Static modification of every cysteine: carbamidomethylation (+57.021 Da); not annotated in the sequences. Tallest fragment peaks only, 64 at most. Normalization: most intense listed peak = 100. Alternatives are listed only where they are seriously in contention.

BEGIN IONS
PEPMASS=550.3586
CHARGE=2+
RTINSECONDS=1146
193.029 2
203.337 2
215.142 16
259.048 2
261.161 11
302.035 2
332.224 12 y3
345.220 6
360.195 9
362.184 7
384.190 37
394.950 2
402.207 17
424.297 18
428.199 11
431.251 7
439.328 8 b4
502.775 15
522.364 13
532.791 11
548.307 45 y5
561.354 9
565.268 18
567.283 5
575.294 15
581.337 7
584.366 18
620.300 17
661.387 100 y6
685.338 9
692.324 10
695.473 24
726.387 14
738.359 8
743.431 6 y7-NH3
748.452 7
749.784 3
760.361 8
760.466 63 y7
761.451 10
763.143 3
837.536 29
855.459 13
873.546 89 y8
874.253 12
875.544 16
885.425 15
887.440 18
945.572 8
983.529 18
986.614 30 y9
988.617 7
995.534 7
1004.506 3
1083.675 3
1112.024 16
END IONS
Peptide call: ILIVITDGKK
Reliability: near certain
Other candidates: -
Modified residues: none
Elemental formula: C51H94N12O14
Calculated mass: 1098.7012 Da
Precursor error: +1.3 ppm
Explained intensity: 40%
Backbone bonds with an ion: 6 of 9
Organism: Homo sapiens
Observed mass: 1098.703 Da
Residues whose order the peaks leave open: T6-D7, G8-K10

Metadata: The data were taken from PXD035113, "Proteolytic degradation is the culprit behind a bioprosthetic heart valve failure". Species of origin: Homo sapiens. Proteolytic enzyme: trypsin. Instrument of acquisition: maXis.